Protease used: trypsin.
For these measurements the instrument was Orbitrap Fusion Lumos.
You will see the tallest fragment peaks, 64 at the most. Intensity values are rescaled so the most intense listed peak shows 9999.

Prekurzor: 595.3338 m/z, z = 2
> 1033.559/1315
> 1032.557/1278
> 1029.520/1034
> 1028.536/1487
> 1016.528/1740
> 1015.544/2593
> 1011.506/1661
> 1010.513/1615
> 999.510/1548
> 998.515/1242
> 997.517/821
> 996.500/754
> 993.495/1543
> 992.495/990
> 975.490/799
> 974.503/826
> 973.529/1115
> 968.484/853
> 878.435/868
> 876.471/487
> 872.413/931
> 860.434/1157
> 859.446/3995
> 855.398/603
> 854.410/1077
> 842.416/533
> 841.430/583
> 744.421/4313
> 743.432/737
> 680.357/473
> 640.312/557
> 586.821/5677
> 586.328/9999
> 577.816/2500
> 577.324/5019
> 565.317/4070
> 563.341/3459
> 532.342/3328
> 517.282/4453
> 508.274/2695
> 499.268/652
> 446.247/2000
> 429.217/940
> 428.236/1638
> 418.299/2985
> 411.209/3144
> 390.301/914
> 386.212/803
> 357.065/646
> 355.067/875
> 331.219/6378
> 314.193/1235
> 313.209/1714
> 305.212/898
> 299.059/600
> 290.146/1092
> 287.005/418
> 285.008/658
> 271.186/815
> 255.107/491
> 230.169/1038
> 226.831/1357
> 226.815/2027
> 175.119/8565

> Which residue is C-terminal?
R, arginine.

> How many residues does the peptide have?
Residue count: 7.

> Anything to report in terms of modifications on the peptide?
Yes. Modification list: a TMTpro tag on the N-terminus.

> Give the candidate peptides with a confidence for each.
1. [+304.2071]-LNPDDRR (95%)

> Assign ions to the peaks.
y1 (175.12), cleaved tag (305.21), y2-H2O (313.21), y2-NH3 (314.19), y2 (331.22), a1 (390.30), b1 (418.30), y3-H2O (428.24), y3-NH3 (429.22), y3 (446.25), b6-H2O++ (499.27), b6++ (508.27), b2 (532.34), p-H2O++ (586.33), p-NH3++ (586.82), y5-H2O (640.31), b4 (744.42), b5-H2O (841.43), b5-NH3 (842.42), b5 (859.45), b6-NH3 (998.52), b6-NH3 13C (999.51), b6 (1015.54)

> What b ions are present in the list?
b1, b2, b4, b5 and b6.

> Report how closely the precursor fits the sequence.
Calc. m/z 595.3341, error -0.4 ppm.

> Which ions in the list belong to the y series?
y1, y2 and y3.

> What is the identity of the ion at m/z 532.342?
m/z 532.342 is labelled b2, which refers to the first 2 residues (LN), charge 1+.